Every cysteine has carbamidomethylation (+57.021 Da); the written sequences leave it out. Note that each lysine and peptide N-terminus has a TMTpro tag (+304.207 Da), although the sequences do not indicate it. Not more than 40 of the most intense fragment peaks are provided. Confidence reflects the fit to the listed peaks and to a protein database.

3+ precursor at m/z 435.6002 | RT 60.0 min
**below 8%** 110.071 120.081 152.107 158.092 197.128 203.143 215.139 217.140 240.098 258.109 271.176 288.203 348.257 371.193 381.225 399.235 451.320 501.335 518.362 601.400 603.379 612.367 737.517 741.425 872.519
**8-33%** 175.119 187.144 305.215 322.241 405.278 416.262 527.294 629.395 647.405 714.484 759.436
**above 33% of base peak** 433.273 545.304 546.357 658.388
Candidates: {"QLTLEQLR": "99%"}
Modified residues: only the fixed ones
Precursor error: +0.3 ppm
Bonds covered: 7 of 7
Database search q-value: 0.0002
Observed mass: 1303.779 Da
Order not shown by the fragments: none
Fragment annotation:
433.273 → b1
658.388 → y5
545.304 → y4
546.357 → b2
759.436 → y6
416.262 → y3
647.405 → b3
175.119 → y1
629.395 → b3-18
305.215 → tag ion
405.278 → a1
187.144 → internal LT-28
527.294 → y4-18
158.092 → y1-17
518.362 → a2
271.176 → y2-17
288.203 → y2
215.139 → internal LT
399.235 → y3-17
371.193 → internal LEQ
258.109 → internal EQ
240.098 → internal EQ-18
197.128 → internal LT-18
741.425 → y6-18
872.519 → y7

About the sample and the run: The sample originates from Rattus norvegicus. Sample conditions: material: hippocampus; time: aged (70 weeks old at start); tmt mix: ethanol gavage and water gavage rats; fraction: 4. Proteolytic enzyme: trypsin. The mass spectrometer used for acquisition was Q Exactive HF.